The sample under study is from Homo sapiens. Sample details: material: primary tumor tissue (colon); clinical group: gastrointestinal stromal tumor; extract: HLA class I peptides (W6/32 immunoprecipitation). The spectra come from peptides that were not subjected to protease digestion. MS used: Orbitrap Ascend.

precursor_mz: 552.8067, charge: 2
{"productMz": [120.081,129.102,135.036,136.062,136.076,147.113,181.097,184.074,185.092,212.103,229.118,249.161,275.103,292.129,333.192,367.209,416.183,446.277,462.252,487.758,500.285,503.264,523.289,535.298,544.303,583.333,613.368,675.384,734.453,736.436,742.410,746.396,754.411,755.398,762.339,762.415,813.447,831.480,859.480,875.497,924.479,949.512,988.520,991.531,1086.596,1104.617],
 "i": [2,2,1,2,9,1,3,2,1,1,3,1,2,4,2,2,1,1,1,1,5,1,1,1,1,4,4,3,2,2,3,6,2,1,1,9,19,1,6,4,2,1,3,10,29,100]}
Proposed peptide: QTLSTQLWK (confidence 90%)
Mods: none
Elemental formula: C50H81N13O15
Theoretical neutral mass: 1103.5975 Da
Error: +1.2 ppm
Matched intensity: 10%
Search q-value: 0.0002
Protein match: Stromal membrane-associated protein 1 (SMAP1, Q8IYB5)
Assigned peaks:
762.415	y6
875.497	y7
675.384	y5
333.192	y2
754.411	b7-H2O
129.102	y1-H2O
212.103	b2-H2O
446.277	y3
755.398	b7-NH3
147.113	y1
Probably co-isolated: YQAEIPDRL (2+, m/z 552.79): b2 292.129, y4 500.285, y5 613.368, y6 742.410, y7 813.447